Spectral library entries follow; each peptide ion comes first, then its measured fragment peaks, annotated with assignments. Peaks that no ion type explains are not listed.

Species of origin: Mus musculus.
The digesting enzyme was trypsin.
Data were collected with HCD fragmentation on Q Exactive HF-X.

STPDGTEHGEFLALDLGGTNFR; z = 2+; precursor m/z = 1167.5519
175.12 12 y_1
213.09 5 internal PD
270.11 4 internal PDG
322.19 5 y_2
371.16 4 internal TPDG
425.18 4 internal GTEH
436.23 4 y_3
500.20 8 internal PDGTE
594.30 8 y_5
637.26 11 internal PDGTEH
651.32 23 y_6
670.26 5 b_7-H2O
764.40 67 y_7
797.34 11 a_8
823.92 20 y_15(2+)
825.33 22 b_8
879.43 33 y_8
958.97 6 y_18-NH3(2+)
967.47 43 y_18(2+)
992.51 24 y_9
1063.55 37 y_10
1073.51 100 y_20(2+)
1158.55 35 precursor-H2O(2+)
1271.55 14 b_12
1323.71 24 y_12
1342.59 11 b_13
1452.75 11 y_13
1455.68 9 b_14
1509.77 52 y_14
1570.70 18 b_15
1646.83 23 y_15
1683.78 4 b_16
1684.79 5 b_16 iso1
1775.88 7 y_16
Assignment confidence: very strong

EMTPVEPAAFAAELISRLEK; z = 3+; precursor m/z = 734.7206
233.10 69 a_2
243.08 19 b_2-H2O
261.09 43 b_2
326.17 63 internal PVE
344.13 29 b_3-H2O
614.35 23 y_17(3+)
632.37 24 y_5
745.46 28 y_6
758.43 100 y_14(2+)
813.95 24 y_15-H2O(2+)
814.45 31 y_15-NH3(2+)
822.95 58 y_15(2+)
921.01 64 y_17(2+)
987.58 23 y_8
1058.62 30 y_9
1129.66 31 y_10
1276.74 17 y_11
1515.86 35 y_14
Assignment confidence: very strong